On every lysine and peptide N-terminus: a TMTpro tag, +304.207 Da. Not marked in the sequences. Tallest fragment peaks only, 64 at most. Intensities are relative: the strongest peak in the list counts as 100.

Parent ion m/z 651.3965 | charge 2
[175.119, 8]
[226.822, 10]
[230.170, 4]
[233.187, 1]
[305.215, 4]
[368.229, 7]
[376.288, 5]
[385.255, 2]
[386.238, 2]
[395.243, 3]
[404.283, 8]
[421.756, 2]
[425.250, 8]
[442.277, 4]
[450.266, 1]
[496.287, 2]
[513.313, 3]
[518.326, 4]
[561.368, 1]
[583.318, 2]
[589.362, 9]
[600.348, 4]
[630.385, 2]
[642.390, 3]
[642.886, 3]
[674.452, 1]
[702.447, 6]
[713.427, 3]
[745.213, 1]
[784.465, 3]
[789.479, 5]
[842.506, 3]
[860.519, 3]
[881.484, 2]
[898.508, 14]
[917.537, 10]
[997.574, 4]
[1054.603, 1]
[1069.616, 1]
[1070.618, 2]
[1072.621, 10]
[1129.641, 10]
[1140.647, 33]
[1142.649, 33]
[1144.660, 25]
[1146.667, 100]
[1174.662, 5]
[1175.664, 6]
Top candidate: VNAISAGPIR, 99%
PTMs: only the fixed ones | Calculated mass: 1300.7788 Da | Precursor error: -0.3 ppm | Share of listed intensity explained: 33% | Bonds covered: 8 of 9 | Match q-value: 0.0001 | Measured neutral mass: 1300.778 Da | Order not fixed by the main ion series: P8-I9
Ions assigned:
- y1 +R, 175.119
- y3 +PI, 385.255
- y4 +G, 442.277
- y5 +A, 513.313
- y6 +S, 600.348
- y7 +I, 713.427
- y8 +A, 784.465
- y9 +N, 898.508
- b1 +V, 404.283
- b2 +N, 518.326
- b3 +A, 589.362
- b4 +I, 702.447
- b5 +S, 789.479
- b6 +A, 860.519
- b7 +G, 917.537
- y3-NH3, 368.229
- y4-NH3, 425.250
- y5-NH3, 496.287
- y6-NH3, 583.318
- y9-NH3, 881.484
- b6-H2O, 842.506
- a1, 376.288
- a3, 561.368
- a4, 674.452
- parent-H2O++, 642.390
- parent-NH3++, 642.886
- whole tag, 305.215

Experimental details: enzyme=trypsin. The instrument was Orbitrap Fusion Lumos.